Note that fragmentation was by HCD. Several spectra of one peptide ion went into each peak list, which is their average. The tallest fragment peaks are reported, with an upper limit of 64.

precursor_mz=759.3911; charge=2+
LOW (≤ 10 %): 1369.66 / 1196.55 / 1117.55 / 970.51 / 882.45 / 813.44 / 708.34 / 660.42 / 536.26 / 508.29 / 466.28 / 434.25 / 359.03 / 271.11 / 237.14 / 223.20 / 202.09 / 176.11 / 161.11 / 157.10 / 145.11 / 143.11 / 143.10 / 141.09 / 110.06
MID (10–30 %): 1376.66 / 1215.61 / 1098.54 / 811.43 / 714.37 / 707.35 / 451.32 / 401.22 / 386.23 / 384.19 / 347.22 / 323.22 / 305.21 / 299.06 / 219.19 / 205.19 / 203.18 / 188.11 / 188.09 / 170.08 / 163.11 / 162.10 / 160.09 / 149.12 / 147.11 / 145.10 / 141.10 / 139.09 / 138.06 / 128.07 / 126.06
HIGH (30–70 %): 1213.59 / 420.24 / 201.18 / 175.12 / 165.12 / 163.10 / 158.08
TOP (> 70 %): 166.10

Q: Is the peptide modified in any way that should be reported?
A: Yes - an iTRAQ 8-plex tag on the N-terminus.

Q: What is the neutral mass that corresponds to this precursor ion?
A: 1516.768 Da = 2 × (m/z − 1.00728).

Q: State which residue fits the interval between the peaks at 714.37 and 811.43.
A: Delta = 97.06; match: proline (P) (residue mass 97.05).

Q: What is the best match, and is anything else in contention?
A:
* [iTRAQ8plex]-DESAPALEPER | 99%

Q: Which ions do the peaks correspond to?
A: 175.12 y1+, 305.21 tag ion, 384.19 y3-NH3+, 401.22 y3+, 420.24 b1+, 707.35 b4+, 708.34 b4+ 13C, 714.37 y6+, 811.43 y7+, 882.45 y8+, 970.51 b7-H2O+, 1098.54 y10+, 1117.55 b8+

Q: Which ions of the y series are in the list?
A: y1, y3, y6, y7, y8 and y10.

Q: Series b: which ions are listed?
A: b1, b4 and b8.

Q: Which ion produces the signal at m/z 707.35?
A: The signal at m/z 707.35 corresponds to b4+, namely the first 4 residues (DESA), charge 1+.